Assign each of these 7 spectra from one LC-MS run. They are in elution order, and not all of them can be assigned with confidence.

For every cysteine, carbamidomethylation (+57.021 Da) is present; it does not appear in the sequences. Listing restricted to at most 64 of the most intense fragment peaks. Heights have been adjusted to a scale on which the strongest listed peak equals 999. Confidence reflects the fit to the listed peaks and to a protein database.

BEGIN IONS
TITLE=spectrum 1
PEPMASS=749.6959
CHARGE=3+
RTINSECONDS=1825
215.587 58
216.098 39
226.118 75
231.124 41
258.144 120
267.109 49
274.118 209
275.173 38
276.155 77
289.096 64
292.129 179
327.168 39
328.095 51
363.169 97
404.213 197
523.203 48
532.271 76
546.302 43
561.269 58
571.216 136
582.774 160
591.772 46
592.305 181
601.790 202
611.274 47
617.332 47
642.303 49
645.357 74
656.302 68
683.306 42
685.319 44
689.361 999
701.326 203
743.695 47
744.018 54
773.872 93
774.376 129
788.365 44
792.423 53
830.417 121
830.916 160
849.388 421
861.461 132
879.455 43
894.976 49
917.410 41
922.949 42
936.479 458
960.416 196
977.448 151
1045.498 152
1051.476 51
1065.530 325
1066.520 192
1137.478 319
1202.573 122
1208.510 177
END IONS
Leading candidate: CTTN(-nh3)KLSEKHEGSFIQGAEK (low, 60%); something else (low, 40%)
Fragment annotation: [(276.155, "y2"), (404.213, "y4"), (532.271, "y5"), (645.357, "y6"), (792.423, "y7"), (879.455, "y8"), (936.479, "y9"), (1065.530, "y10"), (1202.573, "y11"), (601.790, "y11 2+"), (773.872, "y14 2+"), (830.417, "y15 2+"), (701.326, "b6"), (788.365, "b7"), (917.410, "b8"), (1045.498, "b9"), (591.772, "b10 2+"), (656.302, "b11 2+"), (258.144, "y2-H2O"), (571.216, "b5-NH3"), (683.306, "b6-H2O"), (582.774, "b10-H2O 2+"), (849.388, "b15-H2O 2+"), (977.448, "b18-H2O 2+"), (743.695, "precursor-H2O 3+"), (744.018, "precursor-NH3 3+"), (226.118, "int. N(-nh3)K"), (267.109, "int. HE"), (274.118, "int. GSF-H2O"), (292.129, "int. GSF"), (327.168, "int. TN(-nh3)K"), (774.376, "y14 2+ 13C"), (830.916, "y15 2+ 13C")]

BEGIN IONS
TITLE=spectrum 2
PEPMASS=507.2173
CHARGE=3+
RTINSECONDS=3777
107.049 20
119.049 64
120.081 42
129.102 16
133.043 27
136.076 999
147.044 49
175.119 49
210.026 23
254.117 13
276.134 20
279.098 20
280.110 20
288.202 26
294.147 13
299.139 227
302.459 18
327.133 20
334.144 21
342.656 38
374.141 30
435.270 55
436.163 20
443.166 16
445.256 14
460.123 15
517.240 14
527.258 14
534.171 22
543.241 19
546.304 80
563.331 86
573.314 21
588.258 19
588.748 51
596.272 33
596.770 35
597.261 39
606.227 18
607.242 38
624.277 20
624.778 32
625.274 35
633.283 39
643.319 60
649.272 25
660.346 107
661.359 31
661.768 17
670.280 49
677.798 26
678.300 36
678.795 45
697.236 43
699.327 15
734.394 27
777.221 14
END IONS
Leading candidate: SSSVVSAEM(ox)SGCSSK with an M+1 precursor (low, 60%); something else (low, 40%)
Fragment annotation: [(129.102, "y1-H2O"), (607.242, "y6-H2O"), (133.043, "imm. C(cam)")]

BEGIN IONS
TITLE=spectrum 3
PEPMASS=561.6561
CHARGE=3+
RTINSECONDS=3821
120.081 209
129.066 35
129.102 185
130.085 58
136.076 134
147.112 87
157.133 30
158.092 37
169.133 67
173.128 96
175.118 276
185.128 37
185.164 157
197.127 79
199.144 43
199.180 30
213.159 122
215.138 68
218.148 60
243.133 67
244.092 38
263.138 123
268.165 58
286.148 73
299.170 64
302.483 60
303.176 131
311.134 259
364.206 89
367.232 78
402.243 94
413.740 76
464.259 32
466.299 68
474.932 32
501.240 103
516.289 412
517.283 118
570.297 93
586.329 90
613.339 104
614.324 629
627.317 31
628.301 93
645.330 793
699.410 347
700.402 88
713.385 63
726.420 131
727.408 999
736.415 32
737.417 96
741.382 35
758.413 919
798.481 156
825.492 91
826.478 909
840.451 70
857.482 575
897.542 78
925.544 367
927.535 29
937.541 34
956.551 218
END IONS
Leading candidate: N(deam)RQTIIVVLENVQR (low, 50%); NRQ(deam)TIIVVLENVQR (low, 45%)
Too few site-determining ions to place the modification firmly.
Taxon: Homo sapiens
Fragment annotation (first sequence): [(175.118, "y1"), (303.176, "y2"), (402.243, "y3"), (516.289, "y4"), (645.330, "y5"), (758.413, "y6"), (857.482, "y7"), (956.551, "y8"), (501.240, "b4"), (614.324, "b5"), (727.408, "b6"), (364.206, "b6 2+"), (826.478, "b7"), (413.740, "b7 2+"), (925.544, "b8"), (158.092, "y1-NH3"), (286.148, "y2-NH3"), (627.317, "y5-H2O"), (628.301, "y5-NH3"), (741.382, "y6-NH3"), (840.451, "y7-NH3"), (586.329, "a5"), (699.410, "a6"), (798.481, "a7"), (185.164, "int. IV-CO"), (197.127, "int. TI-H2O"), (199.144, "int. VV"), (213.159, "int. IV"), (215.138, "int. TI"), (243.133, "int. LE"), (244.092, "int. EN")]

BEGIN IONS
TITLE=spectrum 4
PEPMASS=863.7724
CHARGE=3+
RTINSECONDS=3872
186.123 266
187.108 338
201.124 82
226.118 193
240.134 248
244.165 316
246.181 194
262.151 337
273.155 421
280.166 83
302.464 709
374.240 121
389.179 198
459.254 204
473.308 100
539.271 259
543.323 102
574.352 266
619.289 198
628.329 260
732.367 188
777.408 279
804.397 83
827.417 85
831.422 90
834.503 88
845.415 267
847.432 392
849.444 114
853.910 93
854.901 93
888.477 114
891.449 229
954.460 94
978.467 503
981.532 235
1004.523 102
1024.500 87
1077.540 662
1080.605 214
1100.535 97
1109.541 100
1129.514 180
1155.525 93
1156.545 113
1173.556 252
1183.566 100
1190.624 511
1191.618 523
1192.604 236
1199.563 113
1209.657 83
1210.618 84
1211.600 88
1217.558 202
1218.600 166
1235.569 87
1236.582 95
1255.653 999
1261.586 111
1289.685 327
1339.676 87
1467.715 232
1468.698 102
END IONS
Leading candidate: unknown

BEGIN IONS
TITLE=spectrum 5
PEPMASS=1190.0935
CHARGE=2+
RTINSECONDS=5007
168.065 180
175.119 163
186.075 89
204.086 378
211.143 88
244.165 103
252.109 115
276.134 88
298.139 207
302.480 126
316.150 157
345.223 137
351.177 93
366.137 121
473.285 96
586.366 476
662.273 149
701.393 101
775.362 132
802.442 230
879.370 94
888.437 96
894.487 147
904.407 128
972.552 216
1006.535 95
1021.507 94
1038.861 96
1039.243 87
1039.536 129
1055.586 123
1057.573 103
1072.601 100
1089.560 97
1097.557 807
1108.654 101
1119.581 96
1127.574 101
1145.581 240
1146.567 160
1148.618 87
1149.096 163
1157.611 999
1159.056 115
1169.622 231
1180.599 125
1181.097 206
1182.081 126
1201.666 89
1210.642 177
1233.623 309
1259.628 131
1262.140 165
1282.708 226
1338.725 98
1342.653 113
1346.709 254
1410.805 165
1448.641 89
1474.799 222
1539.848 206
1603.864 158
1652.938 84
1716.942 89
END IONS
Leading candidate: AEFQDALEKLNM(ox)GITDLQGLR with an M+1 precursor (high, 90%)
Intensity explained: 55%
Fragment annotation: [(175.119, "y1"), (345.223, "y3"), (473.285, "y4"), (586.366, "y5"), (701.393, "y6"), (802.442, "y7"), (972.552, "y9"), (1119.581, "y10"), (1233.623, "y11"), (1346.709, "y12"), (1474.799, "y13"), (1716.942, "y15"), (894.487, "y16 2+"), (1089.560, "y19 2+"), (662.273, "b6"), (775.362, "b7"), (904.407, "b8"), (1145.581, "b10"), (1259.628, "b11"), (1055.586, "y10-CH4SO"), (1169.622, "y11-CH4SO"), (1282.708, "y12-CH4SO"), (1410.805, "y13-CH4SO"), (1539.848, "y14-CH4SO"), (1652.938, "y15-CH4SO"), (1127.574, "b10-H2O"), (1342.653, "b12-CH4SO"), (1157.611, "precursor-CH4SO 2+"), (1180.599, "precursor-H2O 2+"), (1181.097, "precursor-NH3 2+")]

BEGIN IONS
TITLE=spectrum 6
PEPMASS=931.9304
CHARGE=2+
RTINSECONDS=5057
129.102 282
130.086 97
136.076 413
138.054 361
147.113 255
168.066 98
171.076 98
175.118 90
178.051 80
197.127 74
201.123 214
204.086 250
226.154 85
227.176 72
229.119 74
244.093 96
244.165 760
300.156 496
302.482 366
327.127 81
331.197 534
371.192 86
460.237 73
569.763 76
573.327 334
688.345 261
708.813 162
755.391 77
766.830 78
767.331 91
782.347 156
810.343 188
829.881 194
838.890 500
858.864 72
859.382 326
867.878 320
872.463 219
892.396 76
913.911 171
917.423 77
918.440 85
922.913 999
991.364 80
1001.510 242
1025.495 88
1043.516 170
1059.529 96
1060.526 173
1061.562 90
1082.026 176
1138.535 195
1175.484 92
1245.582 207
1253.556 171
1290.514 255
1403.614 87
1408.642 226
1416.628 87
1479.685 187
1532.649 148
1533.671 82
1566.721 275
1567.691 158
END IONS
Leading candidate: no confident match

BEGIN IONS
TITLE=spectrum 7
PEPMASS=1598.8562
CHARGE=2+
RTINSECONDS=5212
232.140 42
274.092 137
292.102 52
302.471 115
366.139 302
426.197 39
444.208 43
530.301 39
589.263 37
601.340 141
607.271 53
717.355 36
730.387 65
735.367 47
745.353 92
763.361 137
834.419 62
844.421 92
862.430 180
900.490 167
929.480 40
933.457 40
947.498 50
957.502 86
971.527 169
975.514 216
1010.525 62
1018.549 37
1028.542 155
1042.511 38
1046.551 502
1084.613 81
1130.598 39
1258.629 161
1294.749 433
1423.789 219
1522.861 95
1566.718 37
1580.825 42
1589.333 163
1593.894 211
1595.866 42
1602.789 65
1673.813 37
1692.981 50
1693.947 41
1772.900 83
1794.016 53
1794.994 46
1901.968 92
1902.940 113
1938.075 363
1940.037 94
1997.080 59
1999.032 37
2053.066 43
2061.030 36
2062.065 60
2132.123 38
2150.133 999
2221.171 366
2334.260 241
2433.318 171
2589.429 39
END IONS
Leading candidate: EGKEYGVVLAPDGSTVAVEPLLAGLEAGLQGR with an M+1 precursor (very high, 99%)
Intensity explained: 80% | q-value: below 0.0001 | Taxon: Homo sapiens
Fragment annotation: [(232.140, "y2"), (530.301, "y5"), (601.340, "y6"), (730.387, "y7"), (900.490, "y9"), (971.527, "y10"), (1084.613, "y11"), (1294.749, "y13"), (1423.789, "y14"), (1522.861, "y15"), (1593.894, "y16"), (1692.981, "y17"), (1794.016, "y18"), (1938.075, "y20"), (2053.066, "y21"), (2150.133, "y22"), (2221.171, "y23"), (2334.260, "y24"), (2433.318, "y25"), (2589.429, "y27"), (444.208, "b4"), (607.271, "b5"), (763.361, "b7"), (862.430, "b8"), (975.514, "b9"), (1046.551, "b10"), (1258.629, "b12"), (1602.789, "b16"), (1673.813, "b17"), (1772.900, "b18"), (1901.968, "b19"), (1018.549, "y21-NH3 2+"), (2132.123, "y22-H2O"), (426.197, "b4-H2O"), (589.263, "b5-H2O"), (745.353, "b7-H2O"), (844.421, "b8-H2O"), (957.502, "b9-H2O"), (1028.542, "b10-H2O"), (735.367, "a7"), (1589.333, "precursor-H2O 2+")]

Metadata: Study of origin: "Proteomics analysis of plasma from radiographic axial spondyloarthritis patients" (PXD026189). Sample source (organism): Homo sapiens. Plasma proteomics of biologic-naive axial spondyloarthritis patients before and during treatment with the TNF inhibitor adalimumab, sampled at baseline, day 3-5, week 2 and week 14. Patients were classified as responders or non-responders by ASAS20 at week 14 to find markers of treatment effect and response. Recorded for this sample: material: depleted plasma; time: baseline; treatment: none (pre-treatment); clinical group: axial spondyloarthritis, non-responder. Cleaved with trypsin. These spectra were measured on Q Exactive HF.